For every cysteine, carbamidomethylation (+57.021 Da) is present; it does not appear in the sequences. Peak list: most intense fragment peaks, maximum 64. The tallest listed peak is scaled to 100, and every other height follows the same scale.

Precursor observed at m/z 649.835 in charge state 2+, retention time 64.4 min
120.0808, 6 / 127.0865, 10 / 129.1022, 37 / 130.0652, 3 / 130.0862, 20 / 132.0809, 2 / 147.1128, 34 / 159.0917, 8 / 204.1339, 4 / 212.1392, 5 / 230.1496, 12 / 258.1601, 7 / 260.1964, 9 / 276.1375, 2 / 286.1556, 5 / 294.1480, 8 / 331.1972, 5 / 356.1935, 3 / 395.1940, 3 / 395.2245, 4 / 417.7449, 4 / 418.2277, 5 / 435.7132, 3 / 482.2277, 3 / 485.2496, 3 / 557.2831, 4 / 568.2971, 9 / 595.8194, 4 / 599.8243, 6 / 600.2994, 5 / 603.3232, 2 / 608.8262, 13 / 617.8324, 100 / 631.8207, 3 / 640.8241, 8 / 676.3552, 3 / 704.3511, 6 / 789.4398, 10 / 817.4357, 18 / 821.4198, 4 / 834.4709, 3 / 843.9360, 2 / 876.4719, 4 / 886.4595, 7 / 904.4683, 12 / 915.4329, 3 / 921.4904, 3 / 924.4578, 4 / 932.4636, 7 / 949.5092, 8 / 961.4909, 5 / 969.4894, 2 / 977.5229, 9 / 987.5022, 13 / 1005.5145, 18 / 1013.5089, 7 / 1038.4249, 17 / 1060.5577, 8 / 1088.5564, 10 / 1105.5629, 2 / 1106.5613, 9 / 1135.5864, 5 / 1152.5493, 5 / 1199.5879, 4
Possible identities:
#1 VWDRFLSTM[Oxidation]K | 0.99
Calculated mass: 1297.6489 Da; Matched intensity: 74%; Cleavages seen: 8 of 9; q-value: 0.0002; Observed mass: 1297.655 Da
Peak labels: 120.0808 [Imm-F], 129.1022 [y1-H2O], 130.0862 [y1-NH3], 147.1128 [y1], 159.0917 [Imm-W], 230.1496 [y2-CH4SO], 258.1601 [a2], 276.1375 [y2-H2O], 286.1556 [b2], 294.1480 [y2], 331.1972 [y3-CH4SO], 395.1940 [y3], 418.2277 [y4-CH4SO], 482.2277 [y4], 557.2831 [b4], 568.2971 [y9-CH4SO++], 600.2994 [y9++], 617.8324 [precursor-CH4SO++], 640.8241 [precursor-H2O++], 676.3552 [a5], 704.3511 [b5], 789.4398 [a6], 817.4357 [b6], 876.4719 [a7], 886.4595 [b7-H2O], 904.4683 [b7], 949.5092 [y8-CH4SO], 977.5229 [a8], 987.5022 [b8-H2O], 1005.5145 [b8], 1013.5089 [y8], 1088.5564 [b9-CH4SO], 1135.5864 [y9-CH4SO], 1152.5493 [b9], 1199.5879 [y9]

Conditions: Digestion of the proteins employed trypsin. Mass spectrometer Orbitrap Exploris 480, fragmentation HCD.